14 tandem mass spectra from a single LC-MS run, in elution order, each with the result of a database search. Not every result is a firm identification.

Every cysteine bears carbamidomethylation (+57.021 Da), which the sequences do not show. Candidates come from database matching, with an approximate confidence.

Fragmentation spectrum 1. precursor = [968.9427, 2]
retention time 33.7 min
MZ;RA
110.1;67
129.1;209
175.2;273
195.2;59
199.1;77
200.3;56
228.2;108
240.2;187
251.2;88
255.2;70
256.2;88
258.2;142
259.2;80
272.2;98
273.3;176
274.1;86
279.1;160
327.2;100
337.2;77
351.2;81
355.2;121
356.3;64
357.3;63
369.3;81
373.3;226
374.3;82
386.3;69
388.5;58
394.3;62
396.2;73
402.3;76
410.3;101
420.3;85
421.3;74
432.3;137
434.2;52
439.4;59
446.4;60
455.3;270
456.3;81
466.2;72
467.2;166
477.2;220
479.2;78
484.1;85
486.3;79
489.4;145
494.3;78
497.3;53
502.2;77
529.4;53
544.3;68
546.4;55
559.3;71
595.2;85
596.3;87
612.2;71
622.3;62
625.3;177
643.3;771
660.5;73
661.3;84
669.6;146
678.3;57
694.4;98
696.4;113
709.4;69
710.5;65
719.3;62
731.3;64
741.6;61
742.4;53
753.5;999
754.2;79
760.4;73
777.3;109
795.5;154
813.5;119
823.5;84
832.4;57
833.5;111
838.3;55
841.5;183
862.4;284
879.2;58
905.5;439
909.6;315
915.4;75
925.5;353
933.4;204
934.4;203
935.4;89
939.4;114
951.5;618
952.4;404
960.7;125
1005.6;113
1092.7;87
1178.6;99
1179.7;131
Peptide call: EKDEQQ[+0.9840]SSATTATGETPR
How sure: likely
Could also be: EKDEQ[+0.9840]QSSATTATGETPR (unlikely)
These differ only in where the modification sits.
Measured neutral mass: 1935.871 Da
Labelled peaks (best match):
y1: 175.2
y2: 272.2
y5: 559.3
y8: 832.4
y9++: 467.2
y11++: 546.4
y12: 1178.6
b2: 258.2
b8: 933.4
y2-NH3: 255.2
y6-NH3: 643.3
b2-H2O: 240.2
b4-H2O: 484.1
b5-H2O: 612.2
b3-H2O or y3-H2O: 355.2
y3 or b3: 373.3

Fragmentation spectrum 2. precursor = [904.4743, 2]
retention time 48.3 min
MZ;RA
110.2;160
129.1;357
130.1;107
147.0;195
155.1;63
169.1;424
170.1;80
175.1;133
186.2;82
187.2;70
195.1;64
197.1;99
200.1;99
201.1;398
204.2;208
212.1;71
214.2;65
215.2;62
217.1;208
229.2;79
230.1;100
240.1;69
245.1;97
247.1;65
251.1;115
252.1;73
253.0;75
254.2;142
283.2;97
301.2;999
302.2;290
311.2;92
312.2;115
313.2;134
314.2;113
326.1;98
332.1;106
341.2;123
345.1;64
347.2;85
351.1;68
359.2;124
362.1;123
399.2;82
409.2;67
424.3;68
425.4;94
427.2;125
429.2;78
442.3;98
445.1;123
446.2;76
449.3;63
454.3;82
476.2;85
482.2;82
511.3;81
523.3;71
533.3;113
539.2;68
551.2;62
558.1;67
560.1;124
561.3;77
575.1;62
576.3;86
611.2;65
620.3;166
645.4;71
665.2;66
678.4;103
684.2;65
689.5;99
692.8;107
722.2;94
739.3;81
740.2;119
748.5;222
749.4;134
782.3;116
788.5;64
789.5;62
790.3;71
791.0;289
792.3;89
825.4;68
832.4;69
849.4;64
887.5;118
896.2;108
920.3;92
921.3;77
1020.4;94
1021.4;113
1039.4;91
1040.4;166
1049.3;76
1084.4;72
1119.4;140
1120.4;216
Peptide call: N[+0.9840]IPVGSTVHNVEMKPGK
How sure: probable
Elemental formula: C78H130N22O25S | Calculated mass: 1806.9298 Da | Measured neutral mass: 1806.934 Da | Stretches of unproven order: N1-I2, T7-V8, H9-N10
Labelled peaks:
y1: 147.0
y2: 204.2
y3: 301.2
y4: 429.2
y5: 560.1
y6: 689.5
y7: 788.5
y9: 1039.4
y11++: 620.3
y15++: 790.3
b2: 229.2
b3: 326.1
b4: 425.4
b5: 482.2
b10: 1020.4
b11: 1119.4
y1-H2O: 129.1
y3-H2O: 283.2
y9-H2O: 1021.4
b2-NH3: 212.1
b6-H2O: 551.2
a2: 201.1
a5: 454.3

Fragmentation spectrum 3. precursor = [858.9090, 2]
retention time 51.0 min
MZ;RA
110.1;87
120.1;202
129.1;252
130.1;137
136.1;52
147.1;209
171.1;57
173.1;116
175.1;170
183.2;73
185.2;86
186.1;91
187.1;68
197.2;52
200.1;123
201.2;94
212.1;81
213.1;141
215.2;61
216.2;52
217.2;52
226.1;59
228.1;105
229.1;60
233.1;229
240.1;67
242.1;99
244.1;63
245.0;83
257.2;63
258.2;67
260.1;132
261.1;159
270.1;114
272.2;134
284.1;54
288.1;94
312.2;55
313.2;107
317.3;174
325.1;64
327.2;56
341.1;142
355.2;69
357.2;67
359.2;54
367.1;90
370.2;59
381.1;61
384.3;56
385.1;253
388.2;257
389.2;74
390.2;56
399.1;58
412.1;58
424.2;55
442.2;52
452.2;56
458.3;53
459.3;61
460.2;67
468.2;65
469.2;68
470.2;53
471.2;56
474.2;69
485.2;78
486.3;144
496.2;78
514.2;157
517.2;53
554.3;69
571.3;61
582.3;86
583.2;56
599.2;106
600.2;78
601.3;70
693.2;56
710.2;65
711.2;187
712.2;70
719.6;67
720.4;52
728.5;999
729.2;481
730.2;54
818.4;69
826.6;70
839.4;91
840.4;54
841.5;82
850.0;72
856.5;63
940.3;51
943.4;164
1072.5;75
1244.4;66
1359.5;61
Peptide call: IFPN[+0.9840]GDESQPNEAGLK
How sure: probable
Elemental formula: C74H113N19O28 | Calculated mass: 1715.8002 Da | Measured neutral mass: 1715.803 Da | Stretches of unproven order: I1-F2, N4-D6, P10-N11
Labelled peaks:
y1: 147.1
y2: 260.1
y3: 317.3
y4: 388.2
y5: 517.2
y7: 728.5
y8: 856.5
y9: 943.4
y10: 1072.5
y13: 1359.5
b2: 261.1
y1-H2O: 129.1
y2-H2O: 242.1
y4-H2O: 370.2
y7-H2O: 710.2
y8-NH3: 839.4
b3-NH3: 341.1
a2: 233.1
F immonium: 120.1
y4 M+1: 389.2
y8-NH3 M+1: 840.4

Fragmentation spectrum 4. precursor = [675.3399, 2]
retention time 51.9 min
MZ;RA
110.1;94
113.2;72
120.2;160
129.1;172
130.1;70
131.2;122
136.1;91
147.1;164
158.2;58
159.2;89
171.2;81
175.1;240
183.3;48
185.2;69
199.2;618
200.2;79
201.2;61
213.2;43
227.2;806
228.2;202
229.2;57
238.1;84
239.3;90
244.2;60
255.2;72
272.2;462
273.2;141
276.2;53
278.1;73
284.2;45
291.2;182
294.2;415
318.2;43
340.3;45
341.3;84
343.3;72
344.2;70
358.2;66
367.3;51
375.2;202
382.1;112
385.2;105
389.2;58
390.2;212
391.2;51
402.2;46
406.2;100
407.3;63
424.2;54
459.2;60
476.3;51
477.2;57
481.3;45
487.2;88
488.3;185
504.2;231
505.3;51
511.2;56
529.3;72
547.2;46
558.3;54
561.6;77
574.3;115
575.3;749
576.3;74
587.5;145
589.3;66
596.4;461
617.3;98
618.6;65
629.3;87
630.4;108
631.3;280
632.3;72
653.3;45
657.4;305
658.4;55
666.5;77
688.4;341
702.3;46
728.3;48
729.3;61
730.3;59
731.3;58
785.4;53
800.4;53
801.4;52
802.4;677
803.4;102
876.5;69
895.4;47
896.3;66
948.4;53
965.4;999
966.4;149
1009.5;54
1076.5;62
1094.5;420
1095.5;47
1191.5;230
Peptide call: GTPEYNISLGE[+14.0157]R
How sure: probable
Elemental formula: C58H92N16O21 | Calculated mass: 1348.6623 Da | Measured neutral mass: 1348.665 Da | Stretches of unproven order: G1-T2
Labelled peaks:
y1: 175.1
y2: 318.2
y3: 375.2
y4: 488.3
y5: 575.3
y6: 688.4
y7: 802.4
y8: 965.4
y9: 1094.5
y10: 1191.5
y10++: 596.4
b2: 159.2
b4: 385.2
y3-NH3: 358.2
y5-NH3: 558.3
y7-NH3: 785.4
y8-NH3: 948.4
y9-H2O: 1076.5
y10-H2O++: 587.5
b3-H2O: 238.1
b4-H2O: 367.3
a2: 131.2
Y immonium: 136.1
y5 M+1: 576.3
y7 M+1: 803.4
y8 M+1: 966.4
y9 M+1: 1095.5

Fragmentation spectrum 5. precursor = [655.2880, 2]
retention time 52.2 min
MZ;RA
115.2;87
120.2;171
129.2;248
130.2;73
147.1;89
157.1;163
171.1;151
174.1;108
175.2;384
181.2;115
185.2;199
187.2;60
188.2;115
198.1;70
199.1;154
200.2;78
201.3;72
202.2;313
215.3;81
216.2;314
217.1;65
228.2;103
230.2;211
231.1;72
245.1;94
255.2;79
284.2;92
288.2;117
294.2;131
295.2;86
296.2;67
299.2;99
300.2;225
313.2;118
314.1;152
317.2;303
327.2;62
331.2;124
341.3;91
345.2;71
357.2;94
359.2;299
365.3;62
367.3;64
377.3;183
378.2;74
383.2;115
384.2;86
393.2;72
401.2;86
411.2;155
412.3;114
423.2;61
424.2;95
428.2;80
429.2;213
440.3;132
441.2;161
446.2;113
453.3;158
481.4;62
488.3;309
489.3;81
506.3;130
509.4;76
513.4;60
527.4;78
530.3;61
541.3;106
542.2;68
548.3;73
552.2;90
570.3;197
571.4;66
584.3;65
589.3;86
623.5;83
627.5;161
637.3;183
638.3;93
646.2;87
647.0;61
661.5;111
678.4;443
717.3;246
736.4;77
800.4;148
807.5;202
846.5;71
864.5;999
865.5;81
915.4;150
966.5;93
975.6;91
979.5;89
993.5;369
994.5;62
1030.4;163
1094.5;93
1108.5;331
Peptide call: SNDEGEW[+3.9949]EALR
How sure: probable
Elemental formula: C53H80N16O23 | Calculated mass: 1308.5582 Da | Measured neutral mass: 1308.561 Da | Stretches of unproven order: S1-N2
Labelled peaks:
y1: 175.2
y2: 288.2
y3: 359.2
y4: 488.3
y5: 678.4
y6: 807.5
y7: 864.5
y8: 993.5
y9: 1108.5
b2: 202.2
b3: 317.2
b4: 446.2
y3-H2O: 341.3
y7-H2O: 846.5
b2-NH3: 185.2
b3-H2O: 299.2
b4-H2O: 428.2
b4-NH3: 429.2
a2: 174.1
prec-H2O++: 646.2
y4 M+1: 489.3
y7 M+1: 865.5
y8 M+1: 994.5

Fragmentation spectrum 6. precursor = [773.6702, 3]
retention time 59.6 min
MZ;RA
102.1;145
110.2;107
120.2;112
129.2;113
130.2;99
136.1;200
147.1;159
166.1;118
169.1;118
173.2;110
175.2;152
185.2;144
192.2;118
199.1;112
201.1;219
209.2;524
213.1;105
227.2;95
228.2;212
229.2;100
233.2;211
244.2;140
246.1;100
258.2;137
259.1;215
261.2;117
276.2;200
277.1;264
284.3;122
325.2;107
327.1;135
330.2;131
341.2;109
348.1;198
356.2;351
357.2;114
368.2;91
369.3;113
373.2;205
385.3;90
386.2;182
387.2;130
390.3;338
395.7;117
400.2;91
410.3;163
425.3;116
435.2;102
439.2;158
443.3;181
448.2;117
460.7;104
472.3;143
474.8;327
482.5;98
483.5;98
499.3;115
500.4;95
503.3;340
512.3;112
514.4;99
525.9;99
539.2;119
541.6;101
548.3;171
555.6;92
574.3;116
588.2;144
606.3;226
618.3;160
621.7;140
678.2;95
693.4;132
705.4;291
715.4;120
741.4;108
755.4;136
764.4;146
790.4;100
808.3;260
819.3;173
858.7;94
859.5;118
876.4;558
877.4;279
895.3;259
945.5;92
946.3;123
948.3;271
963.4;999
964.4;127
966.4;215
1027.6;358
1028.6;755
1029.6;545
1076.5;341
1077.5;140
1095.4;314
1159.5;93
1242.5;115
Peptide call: AHFSYSDSAEM[+15.9949]LSGNSDLNEK selected as M+1
How sure: confident
Elemental formula: C96H144N26O39S | Calculated mass: 2316.9805 Da | Measured neutral mass: 2317.989 Da (M+1 peak) | Stretches of unproven order: A1-H2
Labelled peaks:
y1: 147.1
y2: 276.2
y3: 390.3
y4: 503.3
y5: 618.3
y6: 705.4
y7: 819.3
y7++: 410.3
y8: 876.4
y9: 963.4
y10: 1076.5
b2: 209.2
b3: 356.2
b4: 443.3
b5: 606.3
b6: 693.4
b7: 808.3
b8: 895.3
b8++: 448.2
b9: 966.4
b10: 1095.4
b10++: 548.3
b11: 1242.5
b11++: 621.7
b12++: 678.2
y2-H2O: 258.2
y2-NH3: 259.1
y3-NH3: 373.2
b5-H2O: 588.2
H immonium: 110.2
F immonium: 120.2
Y immonium: 136.1
b3 M+1: 357.2
y9 M+1: 964.4
y10 M+1: 1077.5

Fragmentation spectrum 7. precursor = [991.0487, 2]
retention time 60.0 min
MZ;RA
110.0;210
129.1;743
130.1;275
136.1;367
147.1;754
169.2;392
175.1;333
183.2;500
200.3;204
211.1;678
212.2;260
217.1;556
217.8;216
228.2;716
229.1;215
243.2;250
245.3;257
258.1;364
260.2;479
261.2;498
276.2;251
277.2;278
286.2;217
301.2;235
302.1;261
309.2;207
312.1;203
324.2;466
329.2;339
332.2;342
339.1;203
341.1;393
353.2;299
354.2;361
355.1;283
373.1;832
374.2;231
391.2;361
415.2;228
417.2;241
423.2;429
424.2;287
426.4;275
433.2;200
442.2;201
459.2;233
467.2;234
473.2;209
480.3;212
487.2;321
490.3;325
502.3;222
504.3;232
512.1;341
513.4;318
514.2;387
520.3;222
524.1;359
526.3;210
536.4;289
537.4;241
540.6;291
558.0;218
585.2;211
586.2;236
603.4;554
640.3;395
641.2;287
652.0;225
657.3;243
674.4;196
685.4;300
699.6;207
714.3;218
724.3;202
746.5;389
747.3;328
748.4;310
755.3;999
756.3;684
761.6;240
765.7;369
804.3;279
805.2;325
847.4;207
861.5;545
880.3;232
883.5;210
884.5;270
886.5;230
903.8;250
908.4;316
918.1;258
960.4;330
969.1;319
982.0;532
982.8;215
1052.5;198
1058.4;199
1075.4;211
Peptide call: TRDPAVDKYSTPLLYLK selected as M+1
How sure: confident
Elemental formula: C91H146N22O27 | Calculated mass: 1979.0728 Da | Measured neutral mass: 1980.083 Da (M+1 peak) | Stretches of unproven order: T1-R2, P4-V6, Y9-S10, P12-L13
Labelled peaks:
y1: 147.1
y2: 260.2
y3: 423.2
y4: 536.4
y6: 746.5
y7: 847.4
b2: 258.1
b3: 373.1
b6: 640.3
b7: 755.3
b8: 883.5
y2-NH3: 243.2
a4: 442.2
Y immonium: 136.1
b3 M+1: 374.2

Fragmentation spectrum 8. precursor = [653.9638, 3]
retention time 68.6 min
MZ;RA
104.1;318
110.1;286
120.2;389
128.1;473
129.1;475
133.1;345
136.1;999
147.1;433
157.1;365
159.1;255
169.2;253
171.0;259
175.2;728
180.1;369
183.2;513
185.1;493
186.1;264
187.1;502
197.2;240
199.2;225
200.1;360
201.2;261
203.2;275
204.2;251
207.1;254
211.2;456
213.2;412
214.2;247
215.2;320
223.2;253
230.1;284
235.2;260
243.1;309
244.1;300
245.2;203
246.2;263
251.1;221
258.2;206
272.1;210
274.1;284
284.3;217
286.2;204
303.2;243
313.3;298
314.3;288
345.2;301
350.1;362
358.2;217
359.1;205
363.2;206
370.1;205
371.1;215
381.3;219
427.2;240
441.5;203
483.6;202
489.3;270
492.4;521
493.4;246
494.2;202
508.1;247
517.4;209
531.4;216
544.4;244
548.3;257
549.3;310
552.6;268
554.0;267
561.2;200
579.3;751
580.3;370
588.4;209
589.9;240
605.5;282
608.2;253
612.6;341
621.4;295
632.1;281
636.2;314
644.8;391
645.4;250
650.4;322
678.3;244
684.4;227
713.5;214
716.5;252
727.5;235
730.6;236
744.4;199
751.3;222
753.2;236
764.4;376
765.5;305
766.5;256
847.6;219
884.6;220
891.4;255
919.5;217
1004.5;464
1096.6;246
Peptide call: DAYAQLSSDDENASFAVR selected as M+1
How sure: confident
Elemental formula: C82H123N23O33 | Calculated mass: 1957.8654 Da | Measured neutral mass: 1958.870 Da (M+1 peak) | Stretches of unproven order: D1-A2, A4-Q5, L6-E11
Labelled peaks:
y1: 175.2
y2: 274.1
y3: 345.2
y4: 492.4
y5: 579.3
y6: 650.4
y7: 764.4
b2: 187.1
b3: 350.1
b5: 549.3
y1-H2O: 157.1
a2: 159.1
F immonium: 120.2
Y immonium: 136.1
y5 M+1: 580.3

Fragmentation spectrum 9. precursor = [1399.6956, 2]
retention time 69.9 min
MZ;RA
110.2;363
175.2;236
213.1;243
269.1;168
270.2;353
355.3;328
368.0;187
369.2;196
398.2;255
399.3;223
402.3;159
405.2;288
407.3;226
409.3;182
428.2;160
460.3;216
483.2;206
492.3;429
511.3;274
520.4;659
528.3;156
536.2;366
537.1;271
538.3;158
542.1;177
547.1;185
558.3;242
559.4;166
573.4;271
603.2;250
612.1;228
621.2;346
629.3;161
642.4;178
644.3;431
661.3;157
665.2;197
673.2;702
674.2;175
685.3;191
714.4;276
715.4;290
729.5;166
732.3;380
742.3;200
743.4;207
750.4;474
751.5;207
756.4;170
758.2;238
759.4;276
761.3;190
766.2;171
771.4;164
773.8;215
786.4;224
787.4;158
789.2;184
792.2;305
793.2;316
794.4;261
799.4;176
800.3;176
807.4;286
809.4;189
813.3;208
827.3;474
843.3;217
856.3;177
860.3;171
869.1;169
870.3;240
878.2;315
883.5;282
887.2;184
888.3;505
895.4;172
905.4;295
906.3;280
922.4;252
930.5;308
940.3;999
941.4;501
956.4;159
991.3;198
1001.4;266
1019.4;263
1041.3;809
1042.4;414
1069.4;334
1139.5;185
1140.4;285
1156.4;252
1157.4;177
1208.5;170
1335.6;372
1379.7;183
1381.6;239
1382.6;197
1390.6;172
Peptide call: IVGIHTEGPYQAIYVDTPGLHMEEK selected as M+1
How sure: probable
Could also be: IVGIHTEGPYQ[+0.9840]AIYVDTPGLHMEEK (unlikely)
A deamidated peptide is hard to tell from a heavier isotope of the unmodified one.
Elemental formula: C126H193N31O39S | Calculated mass: 2796.3793 Da | Measured neutral mass: 2797.377 Da (M+1 peak) | Stretches of unproven order: I1-V2, I4-H5, P9-I13, Y14-V15, E23-K25
Labelled peaks (best match):
y3: 405.2
y4: 536.2
y5: 673.2
y6: 786.4
y7: 843.3
y8: 940.3
y9: 1041.3
y10: 1156.4
b2: 213.1
b3: 270.2
b5: 520.4
b6: 621.2
b7: 750.4
b8: 807.4
b13: 1379.7
y8-H2O: 922.4
b6-H2O: 603.2
b7-H2O: 732.3
b8-H2O: 789.2
y20++ or y10-NH3: 1139.5
H immonium: 110.2
y5 M+1: 674.2
b7 M+1: 751.5
y8 M+1: 941.4
y9 M+1: 1042.4
y10 M+1: 1157.4

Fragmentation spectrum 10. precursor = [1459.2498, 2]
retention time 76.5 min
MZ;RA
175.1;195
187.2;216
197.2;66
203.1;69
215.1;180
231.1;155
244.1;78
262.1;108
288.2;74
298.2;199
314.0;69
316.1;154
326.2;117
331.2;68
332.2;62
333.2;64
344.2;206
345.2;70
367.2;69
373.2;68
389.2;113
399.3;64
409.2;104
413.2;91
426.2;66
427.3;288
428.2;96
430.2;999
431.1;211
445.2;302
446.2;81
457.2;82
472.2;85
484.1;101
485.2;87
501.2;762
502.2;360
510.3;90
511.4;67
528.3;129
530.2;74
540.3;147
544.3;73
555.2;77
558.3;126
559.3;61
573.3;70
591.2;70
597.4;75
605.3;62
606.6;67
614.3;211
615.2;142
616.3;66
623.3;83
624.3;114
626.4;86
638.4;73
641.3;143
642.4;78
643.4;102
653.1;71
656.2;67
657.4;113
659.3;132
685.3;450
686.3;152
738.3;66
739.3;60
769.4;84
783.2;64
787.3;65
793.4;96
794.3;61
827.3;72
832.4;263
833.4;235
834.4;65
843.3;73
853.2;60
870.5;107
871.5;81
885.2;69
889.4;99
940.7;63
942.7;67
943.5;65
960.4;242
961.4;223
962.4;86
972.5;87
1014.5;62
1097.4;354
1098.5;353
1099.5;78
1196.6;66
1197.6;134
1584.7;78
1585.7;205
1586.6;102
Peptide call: TLTELTQTSGDALPYQVHQ[+0.9840]FAIAPASR selected as M+1
How sure: possible
Could also be: TLTELTQTSGDALPYQ[+0.9840]VHQFAIAPASR selected as M+1 (unlikely); TLTELTQTSGDALPYQVHQFAIAPASR selected as M+2 (unlikely)
A deamidated peptide is hard to tell from a heavier isotope of the unmodified one.
Measured neutral mass: 2916.485 Da (M+1 peak)
Labelled peaks (best match):
y1: 175.1
y2: 262.1
y3: 333.2
y4: 430.2
y5: 501.2
y6: 614.3
y7: 685.3
y8: 832.4
y9: 961.4
y11: 1197.6
y14: 1585.7
y14++: 793.4
b2: 215.1
b3: 316.1
b4: 445.2
b5: 558.3
b6: 659.3
b7: 787.3
y2-H2O: 244.1
y4-NH3: 413.2
y5-NH3: 484.1
b3-H2O: 298.2
b4-H2O: 427.3
b5-H2O: 540.3
b6-H2O: 641.3
b7-H2O: 769.4
b8-H2O: 870.5
b10-H2O: 1014.5
a2: 187.2
a3: 288.2
a5: 530.2
b4-H2O M+1: 428.2
y4 M+1: 431.1
b4 M+1: 446.2
b5 M+1: 559.3
b6-H2O M+1: 642.4
y7 M+1: 686.3
y9 M+1: 962.4
y14 M+1: 1586.6

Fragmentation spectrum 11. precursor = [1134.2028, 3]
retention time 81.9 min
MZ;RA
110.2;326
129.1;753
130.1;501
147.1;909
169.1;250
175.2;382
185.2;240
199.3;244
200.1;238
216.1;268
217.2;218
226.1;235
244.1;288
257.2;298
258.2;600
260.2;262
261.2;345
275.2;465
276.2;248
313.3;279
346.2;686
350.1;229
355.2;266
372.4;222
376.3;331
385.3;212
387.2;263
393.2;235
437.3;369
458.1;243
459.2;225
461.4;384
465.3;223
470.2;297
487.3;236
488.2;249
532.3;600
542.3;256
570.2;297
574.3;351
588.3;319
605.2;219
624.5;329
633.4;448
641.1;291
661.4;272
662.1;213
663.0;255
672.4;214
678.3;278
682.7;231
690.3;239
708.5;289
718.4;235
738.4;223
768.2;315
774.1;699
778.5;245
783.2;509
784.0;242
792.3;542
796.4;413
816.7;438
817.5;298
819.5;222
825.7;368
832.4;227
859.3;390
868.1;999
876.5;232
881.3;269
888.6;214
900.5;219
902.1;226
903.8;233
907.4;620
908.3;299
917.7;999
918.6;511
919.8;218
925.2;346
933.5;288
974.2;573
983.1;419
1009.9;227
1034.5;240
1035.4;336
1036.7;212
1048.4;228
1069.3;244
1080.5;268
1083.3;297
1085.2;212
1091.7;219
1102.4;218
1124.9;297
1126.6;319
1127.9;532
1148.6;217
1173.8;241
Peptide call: ENSQEAHEAIRPSDVAVMAESLKDMEADAQK selected as M+1
How sure: confident
Elemental formula: C139H227N41O54S2 | Calculated mass: 3398.5718 Da | Measured neutral mass: 3399.587 Da (M+1 peak) | Stretches of unproven order: E1-N2, S3-E5, A6-H7, E8-R11, P12-V15, A19-E20
Labelled peaks:
y1: 147.1
y2: 275.2
y3: 346.2
y4: 461.4
y5: 532.3
y6: 661.4
y7: 792.3
y8: 907.4
y9: 1035.4
y10: 1148.6
y13++: 718.4
b2: 244.1
b5: 588.3
b7: 796.4
b11++: 633.4
b15++: 832.4
b16++: 868.1
b17++: 917.7
b18++: 983.1
b20++: 1083.3
b21++: 1126.6
y1-H2O: 129.1
y2-H2O: 257.2
b2-H2O: 226.1
b5-H2O: 570.2
a2: 216.1
prec-H2O+++: 1127.9
H immonium: 110.2

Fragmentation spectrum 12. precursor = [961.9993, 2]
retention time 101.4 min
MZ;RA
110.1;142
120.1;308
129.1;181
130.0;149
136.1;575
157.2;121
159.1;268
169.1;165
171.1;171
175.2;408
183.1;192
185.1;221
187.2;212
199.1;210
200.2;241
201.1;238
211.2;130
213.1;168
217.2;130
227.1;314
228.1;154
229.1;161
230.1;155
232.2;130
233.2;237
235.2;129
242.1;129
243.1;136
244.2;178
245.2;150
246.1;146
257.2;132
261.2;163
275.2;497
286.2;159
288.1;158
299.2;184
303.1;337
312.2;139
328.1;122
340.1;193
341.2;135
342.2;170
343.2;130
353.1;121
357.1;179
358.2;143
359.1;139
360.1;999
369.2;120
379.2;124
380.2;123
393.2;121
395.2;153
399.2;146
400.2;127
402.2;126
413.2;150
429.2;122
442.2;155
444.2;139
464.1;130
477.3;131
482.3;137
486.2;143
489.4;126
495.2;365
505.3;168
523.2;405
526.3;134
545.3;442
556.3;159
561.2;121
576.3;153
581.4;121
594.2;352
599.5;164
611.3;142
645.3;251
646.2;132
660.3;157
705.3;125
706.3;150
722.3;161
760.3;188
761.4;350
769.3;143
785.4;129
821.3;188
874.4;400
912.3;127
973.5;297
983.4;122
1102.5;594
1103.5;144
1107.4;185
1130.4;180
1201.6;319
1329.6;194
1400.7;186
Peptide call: [+26.0157]-EFGYAQVEVLTDSALVR
How sure: probable
Calculated mass: 1921.9785 Da | Measured neutral mass: 1921.984 Da | Stretches of unproven order: E1-F2, S13-V16
Labelled peaks:
y1: 175.2
y5: 545.3
y6: 660.3
y7: 761.4
y8: 874.4
y9: 973.5
y10: 1102.5
y11: 1201.6
y12: 1329.6
y13: 1400.7
b2: 303.1
b3: 360.1
b4: 523.2
b5: 594.2
b6: 722.3
b7: 821.3
y3-H2O: 369.2
b3-H2O: 342.2
b5-H2O: 576.3
b6-NH3: 705.3
a2: 275.2
a4: 495.2
F immonium: 120.1
Y immonium: 136.1
y10 M+1: 1103.5

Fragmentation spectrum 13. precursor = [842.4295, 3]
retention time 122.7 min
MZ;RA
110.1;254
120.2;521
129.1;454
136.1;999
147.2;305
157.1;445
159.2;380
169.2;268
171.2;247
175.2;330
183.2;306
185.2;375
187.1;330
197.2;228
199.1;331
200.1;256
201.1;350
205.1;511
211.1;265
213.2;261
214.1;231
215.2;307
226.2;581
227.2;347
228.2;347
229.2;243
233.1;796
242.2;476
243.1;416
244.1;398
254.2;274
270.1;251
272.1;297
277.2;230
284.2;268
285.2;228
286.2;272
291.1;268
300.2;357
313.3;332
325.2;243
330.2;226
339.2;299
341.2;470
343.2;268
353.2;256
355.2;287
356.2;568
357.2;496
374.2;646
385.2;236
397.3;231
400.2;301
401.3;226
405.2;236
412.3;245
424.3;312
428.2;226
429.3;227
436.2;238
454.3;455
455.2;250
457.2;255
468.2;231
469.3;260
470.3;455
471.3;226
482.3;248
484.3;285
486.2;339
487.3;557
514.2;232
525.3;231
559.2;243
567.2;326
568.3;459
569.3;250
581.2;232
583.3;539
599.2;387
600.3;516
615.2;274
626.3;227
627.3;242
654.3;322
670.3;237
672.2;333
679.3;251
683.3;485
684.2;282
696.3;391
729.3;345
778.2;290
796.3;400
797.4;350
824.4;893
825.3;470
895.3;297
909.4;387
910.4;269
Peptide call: TMIPGVPQIDAESYILIDYNSGK selected as M+1
How sure: confident
Elemental formula: C113H178N26O37S | Calculated mass: 2523.2567 Da | Measured neutral mass: 2524.267 Da (M+1 peak) | Stretches of unproven order: T1-M2, I3-V6, I9-S13, Y14-I15, S21-G22
Labelled peaks:
y1: 147.2
y3: 291.1
y4: 405.2
y5: 568.3
y6: 683.3
y7: 796.3
y8: 909.4
b2: 233.1
b6: 599.2
b7: 696.3
b8: 824.4
b13++: 670.3
y1-H2O: 129.1
b6-H2O: 581.2
a2: 205.1
Y immonium: 136.1
y6 M+1: 684.2
b8 M+1: 825.3
y8 M+1: 910.4

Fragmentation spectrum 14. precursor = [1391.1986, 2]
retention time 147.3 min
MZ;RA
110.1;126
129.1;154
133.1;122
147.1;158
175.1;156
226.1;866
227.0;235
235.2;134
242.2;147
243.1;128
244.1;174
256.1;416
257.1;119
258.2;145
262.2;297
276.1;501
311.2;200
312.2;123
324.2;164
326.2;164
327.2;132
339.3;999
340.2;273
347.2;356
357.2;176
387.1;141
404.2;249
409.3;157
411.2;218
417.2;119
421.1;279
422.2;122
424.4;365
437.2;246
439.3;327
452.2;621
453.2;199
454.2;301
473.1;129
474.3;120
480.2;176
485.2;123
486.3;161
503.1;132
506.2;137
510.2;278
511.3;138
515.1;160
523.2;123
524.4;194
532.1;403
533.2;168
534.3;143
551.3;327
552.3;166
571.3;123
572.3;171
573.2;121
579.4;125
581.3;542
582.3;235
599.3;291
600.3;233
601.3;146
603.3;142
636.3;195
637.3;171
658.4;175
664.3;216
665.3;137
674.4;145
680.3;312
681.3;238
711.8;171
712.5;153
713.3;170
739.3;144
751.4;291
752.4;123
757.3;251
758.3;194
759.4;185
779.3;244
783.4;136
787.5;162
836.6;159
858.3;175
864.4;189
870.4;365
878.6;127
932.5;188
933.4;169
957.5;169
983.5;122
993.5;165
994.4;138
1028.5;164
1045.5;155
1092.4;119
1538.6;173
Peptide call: DCAGQPQIIFIATGSEVELAVAAYEK selected as M+1
How sure: confident
Elemental formula: C123H194N30O41S | Calculated mass: 2779.3738 Da | Measured neutral mass: 2780.383 Da (M+1 peak) | Stretches of unproven order: D1-A3, P6-Q7, F10-E16, Y24-E25
Labelled peaks:
y1: 147.1
y3: 439.3
y4: 510.2
y5: 581.3
y6: 680.3
y7: 751.4
y8: 864.4
y9: 993.5
y10: 1092.4
b3: 347.2
b4: 404.2
b5: 532.1
b7: 757.3
b8: 870.4
b9: 983.5
y1-H2O: 129.1
b5-NH3: 515.1
b7-H2O: 739.3
b2-H2O or y2-H2O: 258.2
b2 or y2: 276.1
b5 M+1: 533.2
y5 M+1: 582.3
y7 M+1: 752.4

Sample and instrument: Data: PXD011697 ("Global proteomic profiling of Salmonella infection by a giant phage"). The biological material was derived from Salmonella phage SPN3US. Recorded for this sample: material: cells; medium: M9CA medium with glucose. The proteins were cleaved with trypsin. Instrument used: Orbitrap Fusion Lumos. Fragment tolerance: 0.5 m/z.